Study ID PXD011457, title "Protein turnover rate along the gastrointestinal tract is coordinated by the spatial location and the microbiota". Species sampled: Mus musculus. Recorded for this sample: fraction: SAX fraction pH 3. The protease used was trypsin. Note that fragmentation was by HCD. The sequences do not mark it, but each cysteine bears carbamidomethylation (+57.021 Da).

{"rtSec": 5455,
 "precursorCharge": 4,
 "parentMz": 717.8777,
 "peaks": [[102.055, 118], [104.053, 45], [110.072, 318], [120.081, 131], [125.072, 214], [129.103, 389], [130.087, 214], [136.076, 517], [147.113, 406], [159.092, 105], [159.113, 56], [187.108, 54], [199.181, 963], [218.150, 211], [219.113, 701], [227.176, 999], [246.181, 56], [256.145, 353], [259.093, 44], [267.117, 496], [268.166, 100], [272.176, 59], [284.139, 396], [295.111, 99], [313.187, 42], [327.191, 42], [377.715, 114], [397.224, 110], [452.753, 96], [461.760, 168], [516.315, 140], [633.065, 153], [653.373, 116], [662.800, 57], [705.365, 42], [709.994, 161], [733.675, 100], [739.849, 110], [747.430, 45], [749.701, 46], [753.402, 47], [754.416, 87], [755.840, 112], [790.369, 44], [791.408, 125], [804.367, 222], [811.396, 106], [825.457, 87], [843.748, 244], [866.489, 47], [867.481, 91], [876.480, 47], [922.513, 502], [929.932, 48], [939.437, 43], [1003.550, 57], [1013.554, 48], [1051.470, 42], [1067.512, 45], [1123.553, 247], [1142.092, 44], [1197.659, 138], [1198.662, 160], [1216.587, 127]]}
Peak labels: 147.113 y1 +K, 218.150 y2 +A, 516.315 y5 +NAL, 653.373 y6 +H, 327.191 y6^2+, 754.416 y7 +T, 377.715 y7^2+, 825.457 y8 +A, 922.513 y9 +P, 461.760 y9^2+, 1123.553 y20^2+, 1216.587 y21^2+ +W, 811.396 y21^3+, 843.748 y22^3+ +P, 633.065 y22^4+, 227.176 b2 +LL, 129.103 y1-H2O, 130.087 y1-NH3, 452.753 y9-H2O^2+, 199.181 a2, 256.145 internal PW-CO, 259.093 internal EE, 284.139 internal PW, 397.224 internal LPW, 753.402 internal PWLEAR, 102.055 immonium E, 110.072 immonium H, 159.092 immonium W
Leading candidate: LLLPWLEARIHEGCEEPATHNALAK (highly likely)
Modified residues: only the fixed ones
Matched intensity: 61%
Backbone bonds with an ion: 11 of 24
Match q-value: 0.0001
Measured neutral mass: 2867.482 Da